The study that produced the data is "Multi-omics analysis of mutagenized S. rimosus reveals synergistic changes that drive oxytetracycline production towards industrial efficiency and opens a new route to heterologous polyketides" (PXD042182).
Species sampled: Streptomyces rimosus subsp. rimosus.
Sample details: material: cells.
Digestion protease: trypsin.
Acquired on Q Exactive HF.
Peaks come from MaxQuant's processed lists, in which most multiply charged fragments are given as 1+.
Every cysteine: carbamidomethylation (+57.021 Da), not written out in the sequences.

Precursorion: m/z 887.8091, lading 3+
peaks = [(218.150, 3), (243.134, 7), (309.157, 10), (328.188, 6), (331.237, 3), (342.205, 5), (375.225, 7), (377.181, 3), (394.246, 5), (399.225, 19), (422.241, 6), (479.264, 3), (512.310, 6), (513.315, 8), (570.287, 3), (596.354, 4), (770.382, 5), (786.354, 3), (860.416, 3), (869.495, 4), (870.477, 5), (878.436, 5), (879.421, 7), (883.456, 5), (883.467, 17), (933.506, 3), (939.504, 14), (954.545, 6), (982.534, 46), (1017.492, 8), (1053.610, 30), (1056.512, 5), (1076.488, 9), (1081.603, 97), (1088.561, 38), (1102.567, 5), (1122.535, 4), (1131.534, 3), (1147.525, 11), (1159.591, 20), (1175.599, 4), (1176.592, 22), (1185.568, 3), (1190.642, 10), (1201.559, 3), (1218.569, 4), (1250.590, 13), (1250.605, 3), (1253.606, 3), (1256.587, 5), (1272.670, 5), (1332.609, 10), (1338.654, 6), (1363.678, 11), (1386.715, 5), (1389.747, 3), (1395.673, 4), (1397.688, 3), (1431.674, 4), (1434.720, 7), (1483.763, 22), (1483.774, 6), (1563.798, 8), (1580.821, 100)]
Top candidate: NVGDRVELVVPPNLGYGGTQHQLAK
Confidence: 99%
Competing matches: -
Chemical formula: C117H189N35O36; Precursor error: +0.8 ppm; Share of listed intensity explained: 60%; Backbone bonds with an ion: 13 of 24; Source protein: peptidylprolyl isomerase (fkbP1, A0ABY3Z9R2)
Peaks accounted for: [(1580.821, "y15+"), (1081.603, "b10+"), (982.534, "b9+"), (1053.610, "a10+"), (1483.763, "y14+"), (1159.591, "y11+"), (883.467, "b8+"), (939.504, "y9+"), (309.157, "PPN internal"), (1563.798, "y15-NH3+"), (243.134, "EL internal"), (954.545, "a9+"), (422.241, "PPNL internal"), (1102.567, "y10+"), (1386.715, "y13+"), (1272.670, "y12+"), (342.205, "VEL internal"), (770.382, "b7+"), (596.354, "y5+"), (1389.747, "b13+"), (331.237, "y3+"), (479.264, "PPNLG internal"), (377.181, "b7-NH3++"), (218.150, "y2+")]